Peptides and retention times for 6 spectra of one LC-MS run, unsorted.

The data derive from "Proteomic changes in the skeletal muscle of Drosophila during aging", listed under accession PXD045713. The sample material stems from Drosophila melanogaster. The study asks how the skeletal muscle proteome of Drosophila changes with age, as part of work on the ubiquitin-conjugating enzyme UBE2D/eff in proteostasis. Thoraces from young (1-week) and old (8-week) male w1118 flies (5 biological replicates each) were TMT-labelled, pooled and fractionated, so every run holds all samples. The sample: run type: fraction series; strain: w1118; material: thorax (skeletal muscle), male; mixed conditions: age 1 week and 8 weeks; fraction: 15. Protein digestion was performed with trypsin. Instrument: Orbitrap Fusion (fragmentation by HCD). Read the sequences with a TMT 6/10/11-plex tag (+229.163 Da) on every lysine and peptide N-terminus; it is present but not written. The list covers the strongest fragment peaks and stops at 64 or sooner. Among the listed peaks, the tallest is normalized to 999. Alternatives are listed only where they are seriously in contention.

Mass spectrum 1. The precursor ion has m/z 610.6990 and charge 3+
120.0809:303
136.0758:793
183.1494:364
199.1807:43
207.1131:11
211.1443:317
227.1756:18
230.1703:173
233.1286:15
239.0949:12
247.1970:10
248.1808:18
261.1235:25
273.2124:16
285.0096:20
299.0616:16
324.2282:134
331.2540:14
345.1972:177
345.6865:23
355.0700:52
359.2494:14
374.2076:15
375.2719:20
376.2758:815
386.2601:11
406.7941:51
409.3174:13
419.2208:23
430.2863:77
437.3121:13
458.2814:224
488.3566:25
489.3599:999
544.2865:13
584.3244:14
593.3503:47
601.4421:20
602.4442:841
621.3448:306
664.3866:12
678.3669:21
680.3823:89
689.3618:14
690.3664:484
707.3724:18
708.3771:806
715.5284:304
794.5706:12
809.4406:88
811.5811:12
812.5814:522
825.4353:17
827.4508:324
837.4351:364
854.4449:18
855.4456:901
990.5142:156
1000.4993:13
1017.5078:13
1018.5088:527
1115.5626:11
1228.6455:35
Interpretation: DIYSFYPLLIK
Assignment confidence: confident
Peak labels:
120.0809:303 "immonium F"
136.0758:793 "immonium Y"
183.1494:364 "int(PL-CO)"
199.1807:43 "int(LL-CO)"
207.1131:11 "n/a"
211.1443:317 "int(PL)"
227.1756:18 "int(LL)"
230.1703:173 "cleaved tag"
233.1286:15 "int(YP-CO)"
239.0949:12 "n/a"
247.1970:10 "n/a"
248.1808:18 "n/a"
261.1235:25 "int(YP)"
273.2124:16 "n/a"
285.0096:20 "n/a"
299.0616:16 "n/a"
324.2282:134 "int(PLL)"
331.2540:14 "n/a"
345.1972:177 "b1"
345.6865:23 "n/a"
355.0700:52 "n/a"
359.2494:14 "y1-NH3"
374.2076:15 "int(YPL)"
375.2719:20 "n/a"
376.2758:815 "y1"
386.2601:11 "n/a"
406.7941:51 "y5 2+"
409.3174:13 "n/a"
419.2208:23 "n/a"
430.2863:77 "a2"
437.3121:13 "int(PLLI)"
458.2814:224 "b2"
488.3566:25 "n/a"
489.3599:999 "y2"
544.2865:13 "n/a"
584.3244:14 "n/a"
593.3503:47 "a3"
601.4421:20 "n/a"
602.4442:841 "y3"
621.3448:306 "b3"
664.3866:12 "n/a"
678.3669:21 "n/a"
680.3823:89 "a4"
689.3618:14 "n/a"
690.3664:484 "b4-H2O"
707.3724:18 "n/a"
708.3771:806 "b4"
715.5284:304 "y4"
794.5706:12 "n/a"
809.4406:88 "n/a"
811.5811:12 "n/a"
812.5814:522 "y5"
825.4353:17 "n/a"
827.4508:324 "a5"
837.4351:364 "b5-H2O"
854.4449:18 "n/a"
855.4456:901 "b5"
990.5142:156 "a6"
1000.4993:13 "b6-H2O"
1017.5078:13 "n/a"
1018.5088:527 "b6"
1115.5626:11 "b7"
1228.6455:35 "b8"
Elution time: 136.8 minutes

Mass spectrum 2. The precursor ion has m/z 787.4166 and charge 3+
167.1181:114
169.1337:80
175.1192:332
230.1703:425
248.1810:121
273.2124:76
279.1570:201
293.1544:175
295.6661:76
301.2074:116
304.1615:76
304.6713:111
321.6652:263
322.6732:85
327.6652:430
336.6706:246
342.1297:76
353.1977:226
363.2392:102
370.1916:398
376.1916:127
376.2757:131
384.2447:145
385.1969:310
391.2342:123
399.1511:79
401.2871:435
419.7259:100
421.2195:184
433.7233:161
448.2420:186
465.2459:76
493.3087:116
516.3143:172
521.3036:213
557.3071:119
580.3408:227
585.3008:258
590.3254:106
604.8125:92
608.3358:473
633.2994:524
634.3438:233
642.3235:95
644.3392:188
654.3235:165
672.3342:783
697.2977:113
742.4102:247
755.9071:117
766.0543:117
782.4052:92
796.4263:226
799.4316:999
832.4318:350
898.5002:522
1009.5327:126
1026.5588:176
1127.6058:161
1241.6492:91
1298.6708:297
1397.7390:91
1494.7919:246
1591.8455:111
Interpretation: AM(+15.99)HSPPPVGNTQVGPEDLIR
Assignment confidence: confident
Peak labels:
167.1181:114 "n/a"
169.1337:80 "n/a"
175.1192:332 "y1"
230.1703:425 "cleaved tag"
248.1810:121 "n/a"
273.2124:76 "a1"
279.1570:201 "n/a"
293.1544:175 "b3 2+"
295.6661:76 "n/a"
301.2074:116 "b1"
304.1615:76 "n/a"
304.6713:111 "n/a"
321.6652:263 "n/a"
322.6732:85 "n/a"
327.6652:430 "b4-H2O 2+"
336.6706:246 "b4 2+"
342.1297:76 "int(PED)"
353.1977:226 "n/a"
363.2392:102 "n/a"
370.1916:398 "n/a"
376.1916:127 "b5-H2O 2+"
376.2757:131 "n/a"
384.2447:145 "b2-CH4SO"
385.1969:310 "b5 2+"
391.2342:123 "int(PPPV)"
399.1511:79 "int(GPED)"
401.2871:435 "y3"
419.7259:100 "n/a"
421.2195:184 "n/a"
433.7233:161 "b6 2+"
448.2420:186 "b2"
465.2459:76 "int(PPVGN)"
493.3087:116 "n/a"
516.3143:172 "y4"
521.3036:213 "b3-CH4SO"
557.3071:119 "a3"
580.3408:227 "n/a"
585.3008:258 "b3"
590.3254:106 "n/a"
604.8125:92 "n/a"
608.3358:473 "b4-CH4SO"
633.2994:524 "n/a"
634.3438:233 "n/a"
642.3235:95 "n/a"
644.3392:188 "a4"
654.3235:165 "b4-H2O"
672.3342:783 "b4"
697.2977:113 "n/a"
742.4102:247 "y6"
755.9071:117 "n/a"
766.0543:117 "n/a"
782.4052:92 "y7-NH3"
796.4263:226 "y15 2+"
799.4316:999 "y7"
832.4318:350 "n/a"
898.5002:522 "y8"
1009.5327:126 "y9-NH3"
1026.5588:176 "y9"
1127.6058:161 "y10"
1241.6492:91 "y11"
1298.6708:297 "y12"
1397.7390:91 "y13"
1494.7919:246 "y14"
1591.8455:111 "y15"
Elution time: 54.9 minutes

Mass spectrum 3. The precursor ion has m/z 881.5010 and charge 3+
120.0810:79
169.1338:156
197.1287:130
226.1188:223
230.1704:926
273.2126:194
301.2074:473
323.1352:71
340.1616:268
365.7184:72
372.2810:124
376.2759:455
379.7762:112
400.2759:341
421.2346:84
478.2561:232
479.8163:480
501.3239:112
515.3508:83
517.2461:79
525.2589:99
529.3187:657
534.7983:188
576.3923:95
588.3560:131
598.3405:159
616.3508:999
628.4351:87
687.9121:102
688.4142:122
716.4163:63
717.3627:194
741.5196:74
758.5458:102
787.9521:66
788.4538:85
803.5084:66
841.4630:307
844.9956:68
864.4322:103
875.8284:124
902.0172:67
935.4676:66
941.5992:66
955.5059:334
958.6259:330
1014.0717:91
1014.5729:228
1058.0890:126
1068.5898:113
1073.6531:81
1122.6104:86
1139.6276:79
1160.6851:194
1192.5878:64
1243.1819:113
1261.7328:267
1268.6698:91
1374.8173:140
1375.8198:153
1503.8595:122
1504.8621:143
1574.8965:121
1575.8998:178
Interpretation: AVESPQNLAELTSDAELLRK
Assignment confidence: confident
Peak labels:
120.0810:79 "n/a"
169.1338:156 "n/a"
197.1287:130 "n/a"
226.1188:223 "int(PQ)"
230.1704:926 "cleaved tag"
273.2126:194 "a1"
301.2074:473 "b1"
323.1352:71 "n/a"
340.1616:268 "int(PQN)"
365.7184:72 "n/a"
372.2810:124 "a2"
376.2759:455 "y1"
379.7762:112 "y4 2+"
400.2759:341 "b2"
421.2346:84 "n/a"
478.2561:232 "n/a"
479.8163:480 "y6 2+"
501.3239:112 "a3"
515.3508:83 "y2-NH3"
517.2461:79 "n/a"
525.2589:99 "n/a"
529.3187:657 "b3"
534.7983:188 "n/a"
576.3923:95 "n/a"
588.3560:131 "a4"
598.3405:159 "b4-H2O"
616.3508:999 "b4"
628.4351:87 "y3-NH3"
687.9121:102 "y10 2+"
688.4142:122 "y10 2+ M+1"
716.4163:63 "n/a"
717.3627:194 "n/a"
741.5196:74 "y4-NH3"
758.5458:102 "y4"
787.9521:66 "y12 2+"
788.4538:85 "y12 2+ M+1"
803.5084:66 "n/a"
841.4630:307 "b6"
844.9956:68 "n/a"
864.4322:103 "n/a"
875.8284:124 "precursor-NH3 3+"
902.0172:67 "n/a"
935.4676:66 "n/a"
941.5992:66 "y6-NH3"
955.5059:334 "b7"
958.6259:330 "y6"
1014.0717:91 "y16 2+"
1014.5729:228 "n/a"
1058.0890:126 "n/a"
1068.5898:113 "b8"
1073.6531:81 "y7"
1122.6104:86 "b9-NH3"
1139.6276:79 "b9"
1160.6851:194 "y8"
1192.5878:64 "n/a"
1243.1819:113 "n/a"
1261.7328:267 "y9"
1268.6698:91 "b10"
1374.8173:140 "y10"
1375.8198:153 "y10 M+1"
1503.8595:122 "y11"
1504.8621:143 "y11 M+1"
1574.8965:121 "y12"
1575.8998:178 "y12 M+1"
Elution time: 100.2 minutes

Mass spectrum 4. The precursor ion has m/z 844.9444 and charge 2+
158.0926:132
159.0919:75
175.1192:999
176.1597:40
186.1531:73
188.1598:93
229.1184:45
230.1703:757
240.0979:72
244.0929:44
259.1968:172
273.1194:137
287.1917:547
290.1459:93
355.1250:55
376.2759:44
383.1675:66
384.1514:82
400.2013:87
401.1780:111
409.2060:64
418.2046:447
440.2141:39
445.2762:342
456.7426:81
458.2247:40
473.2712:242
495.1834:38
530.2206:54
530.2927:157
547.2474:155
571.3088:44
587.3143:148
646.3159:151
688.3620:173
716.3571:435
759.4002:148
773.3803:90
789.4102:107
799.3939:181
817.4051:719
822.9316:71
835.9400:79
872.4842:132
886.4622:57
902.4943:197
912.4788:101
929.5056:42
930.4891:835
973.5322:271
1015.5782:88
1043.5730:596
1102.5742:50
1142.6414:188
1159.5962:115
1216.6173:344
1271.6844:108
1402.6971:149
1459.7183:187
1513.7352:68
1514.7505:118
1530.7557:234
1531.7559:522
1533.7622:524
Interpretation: GWGGETLLVEQDR
Assignment confidence: confident
Peak labels:
158.0926:132 "y1-NH3"
159.0919:75 "immonium W"
175.1192:999 "y1"
176.1597:40 "n/a"
186.1531:73 "n/a"
188.1598:93 "n/a"
229.1184:45 "int(VE)"
230.1703:757 "cleaved tag"
240.0979:72 "n/a"
244.0929:44 "int(QD)"
259.1968:172 "a1"
273.1194:137 "y2-NH3"
287.1917:547 "b1"
290.1459:93 "y2"
355.1250:55 "n/a"
376.2759:44 "n/a"
383.1675:66 "n/a"
384.1514:82 "n/a"
400.2013:87 "n/a"
401.1780:111 "y3-NH3"
409.2060:64 "n/a"
418.2046:447 "y3"
440.2141:39 "n/a"
445.2762:342 "a2"
456.7426:81 "n/a"
458.2247:40 "n/a"
473.2712:242 "b2"
495.1834:38 "n/a"
530.2206:54 "y4-NH3"
530.2927:157 "b3"
547.2474:155 "y4"
571.3088:44 "n/a"
587.3143:148 "b4"
646.3159:151 "y5"
688.3620:173 "a5"
716.3571:435 "b5"
759.4002:148 "y6"
773.3803:90 "n/a"
789.4102:107 "a6"
799.3939:181 "b6-H2O"
817.4051:719 "b6"
822.9316:71 "n/a"
835.9400:79 "precursor-H2O 2+"
872.4842:132 "y7"
886.4622:57 "n/a"
902.4943:197 "a7"
912.4788:101 "b7-H2O"
929.5056:42 "n/a"
930.4891:835 "b7"
973.5322:271 "y8"
1015.5782:88 "a8"
1043.5730:596 "b8"
1102.5742:50 "y9"
1142.6414:188 "b9"
1159.5962:115 "y10"
1216.6173:344 "y11"
1271.6844:108 "b10"
1402.6971:149 "y12"
1459.7183:187 "n/a"
1513.7352:68 "n/a"
1514.7505:118 "n/a"
1530.7557:234 "n/a"
1531.7559:522 "n/a"
1533.7622:524 "n/a"
Elution time: 67.5 minutes

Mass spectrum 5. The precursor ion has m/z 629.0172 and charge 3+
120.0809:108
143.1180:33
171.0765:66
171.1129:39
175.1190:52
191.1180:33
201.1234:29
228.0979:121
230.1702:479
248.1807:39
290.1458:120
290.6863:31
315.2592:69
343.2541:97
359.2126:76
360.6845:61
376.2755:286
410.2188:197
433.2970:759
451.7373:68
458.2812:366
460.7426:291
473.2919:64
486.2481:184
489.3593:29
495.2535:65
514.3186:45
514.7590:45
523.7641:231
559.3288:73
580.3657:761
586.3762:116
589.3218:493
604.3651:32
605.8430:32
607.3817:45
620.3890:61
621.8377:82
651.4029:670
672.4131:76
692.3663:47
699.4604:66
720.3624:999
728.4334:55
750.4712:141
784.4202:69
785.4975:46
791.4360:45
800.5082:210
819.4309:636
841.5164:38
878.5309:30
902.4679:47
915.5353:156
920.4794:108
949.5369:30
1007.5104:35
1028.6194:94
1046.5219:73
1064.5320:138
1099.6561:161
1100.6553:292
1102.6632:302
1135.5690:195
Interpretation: EVMMVTSGAVAFGK
Assignment confidence: confident
Peak labels:
120.0809:108 "immonium F"
143.1180:33 "int(AV-CO)"
171.0765:66 "n/a"
171.1129:39 "int(AV)"
175.1190:52 "n/a"
191.1180:33 "n/a"
201.1234:29 "int(VT)"
228.0979:121 "n/a"
230.1702:479 "cleaved tag"
248.1807:39 "n/a"
290.1458:120 "n/a"
290.6863:31 "y3 2+"
315.2592:69 "n/a"
343.2541:97 "n/a"
359.2126:76 "b1"
360.6845:61 "n/a"
376.2755:286 "y1"
410.2188:197 "n/a"
433.2970:759 "y2"
451.7373:68 "n/a"
458.2812:366 "b2"
460.7426:291 "n/a"
473.2919:64 "n/a"
486.2481:184 "n/a"
489.3593:29 "n/a"
495.2535:65 "n/a"
514.3186:45 "n/a"
514.7590:45 "n/a"
523.7641:231 "n/a"
559.3288:73 "n/a"
580.3657:761 "y3"
586.3762:116 "n/a"
589.3218:493 "b3"
604.3651:32 "n/a"
605.8430:32 "n/a"
607.3817:45 "n/a"
620.3890:61 "n/a"
621.8377:82 "n/a"
651.4029:670 "y4"
672.4131:76 "n/a"
692.3663:47 "a4"
699.4604:66 "n/a"
720.3624:999 "b4"
728.4334:55 "n/a"
750.4712:141 "y5"
784.4202:69 "n/a"
785.4975:46 "n/a"
791.4360:45 "a5"
800.5082:210 "n/a"
819.4309:636 "b5"
841.5164:38 "n/a"
878.5309:30 "y7"
902.4679:47 "b6-H2O"
915.5353:156 "n/a"
920.4794:108 "b6"
949.5369:30 "n/a"
1007.5104:35 "b7"
1028.6194:94 "n/a"
1046.5219:73 "b8-H2O"
1064.5320:138 "b8"
1099.6561:161 "n/a"
1100.6553:292 "n/a"
1102.6632:302 "n/a"
1135.5690:195 "b9"
Elution time: 94.8 minutes

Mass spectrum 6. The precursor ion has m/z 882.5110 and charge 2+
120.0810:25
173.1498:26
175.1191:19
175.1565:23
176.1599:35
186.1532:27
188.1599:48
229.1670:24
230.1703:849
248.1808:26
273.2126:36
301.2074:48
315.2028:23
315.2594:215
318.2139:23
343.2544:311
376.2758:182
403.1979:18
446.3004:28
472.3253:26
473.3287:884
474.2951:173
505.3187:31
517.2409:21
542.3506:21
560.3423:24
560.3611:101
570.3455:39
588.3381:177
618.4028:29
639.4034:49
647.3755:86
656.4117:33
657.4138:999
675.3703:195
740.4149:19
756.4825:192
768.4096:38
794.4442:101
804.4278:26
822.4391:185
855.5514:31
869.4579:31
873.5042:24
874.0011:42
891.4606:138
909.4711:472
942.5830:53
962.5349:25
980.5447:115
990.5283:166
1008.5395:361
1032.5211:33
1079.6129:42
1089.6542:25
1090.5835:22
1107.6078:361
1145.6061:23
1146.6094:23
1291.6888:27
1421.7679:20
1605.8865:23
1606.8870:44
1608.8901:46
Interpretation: IMNSFSVVPSPK
Assignment confidence: confident
Peak labels:
120.0810:25 "immonium F"
173.1498:26 "n/a"
175.1191:19 "n/a"
175.1565:23 "n/a"
176.1599:35 "n/a"
186.1532:27 "n/a"
188.1599:48 "n/a"
229.1670:24 "n/a"
230.1703:849 "cleaved tag"
248.1808:26 "n/a"
273.2126:36 "n/a"
301.2074:48 "n/a"
315.2028:23 "n/a"
315.2594:215 "a1"
318.2139:23 "n/a"
343.2544:311 "b1"
376.2758:182 "y1"
403.1979:18 "n/a"
446.3004:28 "a2"
472.3253:26 "n/a"
473.3287:884 "y2"
474.2951:173 "b2"
505.3187:31 "n/a"
517.2409:21 "n/a"
542.3506:21 "y3-H2O"
560.3423:24 "a3"
560.3611:101 "y3"
570.3455:39 "n/a"
588.3381:177 "b3"
618.4028:29 "n/a"
639.4034:49 "y4-H2O"
647.3755:86 "a4"
656.4117:33 "n/a"
657.4138:999 "y4"
675.3703:195 "b4"
740.4149:19 "n/a"
756.4825:192 "y5"
768.4096:38 "n/a"
794.4442:101 "a5"
804.4278:26 "b5-H2O"
822.4391:185 "b5"
855.5514:31 "y6"
869.4579:31 "n/a"
873.5042:24 "precursor-H2O 2+"
874.0011:42 "precursor-NH3 2+"
891.4606:138 "b6-H2O"
909.4711:472 "b6"
942.5830:53 "y7"
962.5349:25 "n/a"
980.5447:115 "a7"
990.5283:166 "b7-H2O"
1008.5395:361 "b7"
1032.5211:33 "n/a"
1079.6129:42 "a8"
1089.6542:25 "y8"
1090.5835:22 "b8-NH3"
1107.6078:361 "b8"
1145.6061:23 "n/a"
1146.6094:23 "n/a"
1291.6888:27 "b10"
1421.7679:20 "y11"
1605.8865:23 "n/a"
1606.8870:44 "n/a"
1608.8901:46 "n/a"
Elution time: 94.7 minutes